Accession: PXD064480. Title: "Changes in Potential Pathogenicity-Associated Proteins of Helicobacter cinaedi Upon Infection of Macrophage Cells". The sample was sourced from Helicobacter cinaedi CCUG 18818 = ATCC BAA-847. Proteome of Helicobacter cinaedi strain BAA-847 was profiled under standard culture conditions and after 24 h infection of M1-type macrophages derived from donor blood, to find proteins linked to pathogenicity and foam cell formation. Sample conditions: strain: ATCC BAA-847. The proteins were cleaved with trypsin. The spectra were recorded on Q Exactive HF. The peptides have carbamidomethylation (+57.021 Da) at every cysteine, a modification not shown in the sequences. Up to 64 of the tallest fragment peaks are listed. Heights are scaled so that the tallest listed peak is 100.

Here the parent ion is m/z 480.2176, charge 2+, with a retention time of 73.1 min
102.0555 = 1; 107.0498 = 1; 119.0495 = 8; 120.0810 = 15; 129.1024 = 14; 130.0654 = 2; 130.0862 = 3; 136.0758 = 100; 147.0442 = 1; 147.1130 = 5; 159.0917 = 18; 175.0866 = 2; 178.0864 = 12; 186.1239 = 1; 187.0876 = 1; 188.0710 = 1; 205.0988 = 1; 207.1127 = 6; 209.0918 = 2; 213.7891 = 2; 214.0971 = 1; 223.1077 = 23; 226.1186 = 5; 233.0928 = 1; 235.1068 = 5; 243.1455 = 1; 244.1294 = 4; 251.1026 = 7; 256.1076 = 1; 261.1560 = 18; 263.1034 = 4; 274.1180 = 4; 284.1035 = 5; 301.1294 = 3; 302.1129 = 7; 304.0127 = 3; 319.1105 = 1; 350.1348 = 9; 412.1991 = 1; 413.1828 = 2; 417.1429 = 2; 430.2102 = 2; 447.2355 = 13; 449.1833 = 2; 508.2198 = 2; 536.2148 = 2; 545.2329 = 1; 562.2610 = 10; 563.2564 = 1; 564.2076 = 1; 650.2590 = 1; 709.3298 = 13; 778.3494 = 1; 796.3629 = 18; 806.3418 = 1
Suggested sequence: YSFDWNK
P(correct): 0.99
Molecular formula: C46H58N10O13
Precursor mass error: +2.3 ppm
Cleavages seen: 6 of 6
Protein's organism: Helicobacter cinaedi
Stretches of unproven order: none
Peak assignments:
m/z 147.1130: y_1
m/z 261.1560: y_2
m/z 447.2355: y_3
m/z 562.2610: y_4
m/z 709.3298: y_5
m/z 796.3629: y_6
m/z 251.1026: b_2
m/z 129.1024: y_1-H2O
m/z 130.0862: y_1-NH3
m/z 243.1455: y_2-H2O
m/z 244.1294: y_2-NH3
m/z 430.2102: y_3-NH3
m/z 545.2329: y_4-NH3
m/z 778.3494: y_6-H2O
m/z 233.0928: b_2-H2O
m/z 223.1077: a_2
m/z 207.1127: int. SF-CO
m/z 235.1068: int. SF
m/z 263.1034: int. FD
m/z 274.1180: int. DW-CO
m/z 301.1294: int. WN
m/z 302.1129: int. DW
m/z 350.1348: int. SFD
m/z 449.1833: int. FDW
m/z 536.2148: int. SFDW
m/z 120.0810: immonium F
m/z 136.0758: immonium Y
m/z 159.0917: immonium W